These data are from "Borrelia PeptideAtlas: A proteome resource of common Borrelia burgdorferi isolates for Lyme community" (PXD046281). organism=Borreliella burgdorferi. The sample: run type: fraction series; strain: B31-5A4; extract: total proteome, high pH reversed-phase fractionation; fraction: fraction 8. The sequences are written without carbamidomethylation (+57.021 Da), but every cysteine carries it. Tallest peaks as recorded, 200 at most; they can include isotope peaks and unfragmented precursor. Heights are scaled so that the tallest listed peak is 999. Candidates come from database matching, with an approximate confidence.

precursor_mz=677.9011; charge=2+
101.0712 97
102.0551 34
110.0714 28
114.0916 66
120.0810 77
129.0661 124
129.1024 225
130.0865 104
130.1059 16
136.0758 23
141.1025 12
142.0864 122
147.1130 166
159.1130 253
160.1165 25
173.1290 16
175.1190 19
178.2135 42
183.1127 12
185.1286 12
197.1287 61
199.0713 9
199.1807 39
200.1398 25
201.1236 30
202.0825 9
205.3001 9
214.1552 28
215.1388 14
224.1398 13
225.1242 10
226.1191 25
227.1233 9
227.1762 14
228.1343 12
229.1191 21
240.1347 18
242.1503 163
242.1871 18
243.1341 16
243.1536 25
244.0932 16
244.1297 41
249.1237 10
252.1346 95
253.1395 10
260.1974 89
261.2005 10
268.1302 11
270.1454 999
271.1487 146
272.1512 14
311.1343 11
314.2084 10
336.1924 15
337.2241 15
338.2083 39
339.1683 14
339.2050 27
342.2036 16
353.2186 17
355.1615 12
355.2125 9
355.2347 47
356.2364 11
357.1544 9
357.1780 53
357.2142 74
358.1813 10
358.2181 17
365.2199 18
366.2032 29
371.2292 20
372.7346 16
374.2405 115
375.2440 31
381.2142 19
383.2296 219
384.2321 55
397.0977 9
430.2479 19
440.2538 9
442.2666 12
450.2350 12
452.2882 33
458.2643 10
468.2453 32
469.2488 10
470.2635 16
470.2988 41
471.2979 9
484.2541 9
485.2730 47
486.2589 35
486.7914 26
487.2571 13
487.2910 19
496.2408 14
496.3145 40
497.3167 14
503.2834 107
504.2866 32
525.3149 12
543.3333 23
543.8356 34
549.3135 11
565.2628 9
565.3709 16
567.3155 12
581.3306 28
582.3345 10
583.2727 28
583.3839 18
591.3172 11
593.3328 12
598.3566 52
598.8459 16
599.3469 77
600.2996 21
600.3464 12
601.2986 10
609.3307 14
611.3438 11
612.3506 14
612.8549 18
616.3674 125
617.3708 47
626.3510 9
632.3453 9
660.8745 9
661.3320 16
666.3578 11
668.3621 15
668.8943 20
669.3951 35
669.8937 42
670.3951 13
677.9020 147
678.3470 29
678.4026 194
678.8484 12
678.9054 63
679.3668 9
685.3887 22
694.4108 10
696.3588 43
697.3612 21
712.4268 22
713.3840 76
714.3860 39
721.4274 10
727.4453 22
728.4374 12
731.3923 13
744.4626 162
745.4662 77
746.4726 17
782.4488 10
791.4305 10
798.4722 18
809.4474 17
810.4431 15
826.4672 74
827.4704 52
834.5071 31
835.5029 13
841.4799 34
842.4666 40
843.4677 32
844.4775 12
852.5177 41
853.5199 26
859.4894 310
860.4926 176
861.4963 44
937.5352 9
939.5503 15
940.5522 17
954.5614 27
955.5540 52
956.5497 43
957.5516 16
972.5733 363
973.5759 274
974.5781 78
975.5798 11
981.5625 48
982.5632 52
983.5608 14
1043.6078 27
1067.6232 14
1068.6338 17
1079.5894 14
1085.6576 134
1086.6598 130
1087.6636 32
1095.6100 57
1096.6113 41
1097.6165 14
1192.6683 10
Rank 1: [Acetyl]-LNLIN[Deamidated]KLENLK
Chance of being right: 75%
Precursor neutral mass: 1353.788 Da
Matched peaks:
102.0551 imm(E)
129.1024 y1-H2O
130.0865 y1-NH3
130.1059 y1-H2O+i
147.1130 y1
199.1807 internal-LI-CO
200.1398 internal-NL-CO
201.1236 internal-IN[Deamidated]-CO
215.1388 internal-LE-CO
225.1242 internal-LE-H2O
227.1762 internal-LI
228.1343 internal-NL
229.1191 internal-IN[Deamidated]
242.1503 a2
242.1871 y2-H2O
243.1341 internal-LE
243.1536 a2+i
244.0932 internal-EN
244.1297 internal-N[Deamidated]K
252.1346 b2-H2O
253.1395 b2-H2O+i
260.1974 y2
261.2005 y2+i
270.1454 b2
271.1487 b2+i
272.1512 b2+2i
339.1683 internal-LEN-H2O
342.2036 internal-LIN[Deamidated]
353.2186 internal-KLE-H2O
355.2347 a3
356.2364 a3+i
357.1780 internal-LEN
357.2142 y3-NH3
358.1813 internal-LEN+i
358.2181 y3-NH3+i
365.2199 b3-H2O
366.2032 b3-NH3
371.2292 internal-KLE
372.7346 y6^2
374.2405 y3
375.2440 y3+i
383.2296 b3
384.2321 b3+i
430.2479 y7^2
470.2635 internal-LENL
470.2988 internal-LIN[Deamidated]K
471.2979 internal-LIN[Deamidated]K+i
485.2730 y4-H2O
486.2589 y4-NH3
486.7914 y8^2
487.2571 y4-NH3+i
487.2910 y8^2+i
496.3145 b4
497.3167 b4+i
503.2834 y4
504.2866 y4+i
543.3333 y9^2
593.3328 b5-H2O
598.3566 y5-H2O
599.3469 y5-NH3
600.3464 y5-NH3+i
611.3438 b5
616.3674 y5
617.3708 y5+i
668.8943 parent-H2O^2
669.3951 parent-NH3^2
669.8937 parent-NH3^2+i
670.3951 parent-NH3^2+2i
677.9020 parent^2
678.4026 parent^2+i
678.9054 parent^2+2i
721.4274 b6-H2O
744.4626 y6
745.4662 y6+i
746.4726 y6+2i
834.5071 b7-H2O
835.5029 b7-H2O+i
841.4799 y7-H2O
842.4666 y7-NH3
843.4677 y7-NH3+i
844.4775 y7-NH3+2i
852.5177 b7
853.5199 b7+i
859.4894 y7
860.4926 y7+i
861.4963 y7+2i
954.5614 y8-H2O
955.5540 y8-NH3
956.5497 y8-NH3+i
957.5516 y8-NH3+2i
972.5733 y8
973.5759 y8+i
974.5781 y8+2i
975.5798 y8+3i
981.5625 b8
982.5632 b8+i
983.5608 b8+2i
1067.6232 a9
1068.6338 y9-NH3
1085.6576 y9
1086.6598 y9+i
1087.6636 y9+2i
1095.6100 b9
1096.6113 b9+i
1097.6165 b9+2i